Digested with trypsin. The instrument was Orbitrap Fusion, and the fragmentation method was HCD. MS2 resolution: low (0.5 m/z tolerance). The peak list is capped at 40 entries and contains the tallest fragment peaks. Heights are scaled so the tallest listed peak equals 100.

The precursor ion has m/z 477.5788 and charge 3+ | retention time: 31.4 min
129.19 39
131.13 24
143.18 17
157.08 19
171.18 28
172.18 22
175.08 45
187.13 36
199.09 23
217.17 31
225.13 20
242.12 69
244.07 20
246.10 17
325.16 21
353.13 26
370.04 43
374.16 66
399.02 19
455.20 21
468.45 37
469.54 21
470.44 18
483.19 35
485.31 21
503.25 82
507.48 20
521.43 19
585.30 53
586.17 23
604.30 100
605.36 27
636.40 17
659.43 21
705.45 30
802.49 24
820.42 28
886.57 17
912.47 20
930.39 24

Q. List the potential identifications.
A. LQAGLQDTTEQAR - firm

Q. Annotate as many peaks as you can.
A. 604.30 -> y5, 503.25 -> y4, 242.12 -> b2, 374.16 -> y3, 175.08 -> y1, 370.04 -> b4, 483.19 -> b5, 705.45 -> y6, 820.42 -> y7, 605.36 -> y5 iso1, 353.13 -> y6^2+ or b4-NH3, 930.39 -> y8-H2O, 659.43 -> y12^2+, 485.31 -> y4-H2O, 225.13 -> b2-NH3, 157.08 -> y1-H2O or b3^2+, 246.10 -> y2

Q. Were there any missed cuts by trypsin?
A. Missed cleavages: none.

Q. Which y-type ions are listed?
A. y1, y2, y3, y4, y5, y6, y7 and y12.

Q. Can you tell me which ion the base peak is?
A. The peak at m/z 604.30 belongs to y5, i.e. the last 5 residues (TEQAR), charge 1+.

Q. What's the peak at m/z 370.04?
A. Ion b4 is the peak at m/z 370.04: the first 4 residues (LQAG), charge 1+.